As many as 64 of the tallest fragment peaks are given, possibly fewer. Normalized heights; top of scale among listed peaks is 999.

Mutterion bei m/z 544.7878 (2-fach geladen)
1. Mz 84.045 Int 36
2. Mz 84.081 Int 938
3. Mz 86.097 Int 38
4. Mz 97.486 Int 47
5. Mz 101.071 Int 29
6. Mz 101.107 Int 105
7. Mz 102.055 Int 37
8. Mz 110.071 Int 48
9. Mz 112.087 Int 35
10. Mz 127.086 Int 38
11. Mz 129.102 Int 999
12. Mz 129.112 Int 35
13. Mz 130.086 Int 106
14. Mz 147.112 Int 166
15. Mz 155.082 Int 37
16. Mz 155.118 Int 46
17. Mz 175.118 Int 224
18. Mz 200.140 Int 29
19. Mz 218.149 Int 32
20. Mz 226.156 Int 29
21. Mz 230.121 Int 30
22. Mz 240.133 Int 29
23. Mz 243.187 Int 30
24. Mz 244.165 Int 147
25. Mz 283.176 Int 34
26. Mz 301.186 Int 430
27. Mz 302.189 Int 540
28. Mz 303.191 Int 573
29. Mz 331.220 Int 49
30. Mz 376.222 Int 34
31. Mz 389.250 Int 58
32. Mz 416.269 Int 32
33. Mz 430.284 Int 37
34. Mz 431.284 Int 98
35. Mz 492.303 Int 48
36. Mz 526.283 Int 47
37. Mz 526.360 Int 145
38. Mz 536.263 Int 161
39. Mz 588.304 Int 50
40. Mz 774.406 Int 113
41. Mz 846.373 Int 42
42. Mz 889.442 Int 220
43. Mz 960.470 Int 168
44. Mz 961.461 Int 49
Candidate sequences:
1) KADSVANQGAK 99%
PTMs: none; Molecular formula: C44H77N15O17; Monoisotopic mass: 1087.5622 Da; Precursor mass error: -1.0 ppm; Explained intensity: 48%; Bonds covered: 6 of 10; Protein: Ribosome-binding protein 1 (RRBP1, F6TEB4); Taxon: Macaca mulatta
Assignments:
147.112  y_1
218.149  y_2
588.304  y_6
774.406  y_8
889.442  y_9
960.470  y_10
200.140  b_2
129.102  y_1-H2O
130.086  y_1-NH3
101.107  a_1
84.045  imm. Q-NH3
84.081  imm. K-NH3
101.071  imm. Q

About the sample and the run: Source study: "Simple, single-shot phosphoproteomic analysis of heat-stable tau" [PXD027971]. Species in the dataset: Macaca mulatta and Rattus norvegicus. Sample conditions: material: dorsolateral prefrontal cortex; time: 25.3 years of age; age group: aged; extract: heat-stable fraction, total lysate (unenriched). Digest: trypsin. What were the spectra measured on? Q Exactive.